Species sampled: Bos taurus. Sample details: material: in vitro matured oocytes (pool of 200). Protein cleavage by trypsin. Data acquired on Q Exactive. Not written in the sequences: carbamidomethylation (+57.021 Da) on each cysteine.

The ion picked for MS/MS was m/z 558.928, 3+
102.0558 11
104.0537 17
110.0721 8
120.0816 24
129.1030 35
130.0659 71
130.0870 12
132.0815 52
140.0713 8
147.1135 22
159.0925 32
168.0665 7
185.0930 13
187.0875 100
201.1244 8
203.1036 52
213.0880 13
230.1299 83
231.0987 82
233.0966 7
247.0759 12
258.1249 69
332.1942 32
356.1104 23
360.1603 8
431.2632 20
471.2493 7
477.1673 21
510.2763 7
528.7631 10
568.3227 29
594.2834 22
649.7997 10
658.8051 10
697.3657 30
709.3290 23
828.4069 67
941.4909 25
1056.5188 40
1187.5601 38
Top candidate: AWTEMDIMEHVGQK 99%
Molecular formula: C72H111N19O23S2
Monoisotopic mass: 1673.7542 Da
Bonds covered: 11 of 13
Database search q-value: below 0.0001
Observed mass: 1673.762 Da
Residues whose order the peaks leave open: A1-W2, G12-Q13
Annotation:
102.0558  immonium E
104.0537  immonium M
110.0721  immonium H
129.1030  y_1-H2O
130.0870  y_1-NH3
147.1135  y_1
159.0925  immonium W
203.1036  TE-CO internal
213.0880  TE-H2O internal
230.1299  a_2
231.0987  TE internal
247.0759  MD internal
258.1249  b_2
332.1942  y_3
360.1603  MDI internal
431.2632  y_4
471.2493  y_8 2+
477.1673  TEMD internal
528.7631  y_9 2+
568.3227  y_5
594.2834  y_10 2+
649.7997  y_11-H2O 2+
658.8051  y_11 2+
697.3657  y_6
709.3290  y_12 2+
828.4069  y_7
941.4909  y_8
1056.5188  y_9
1187.5601  y_10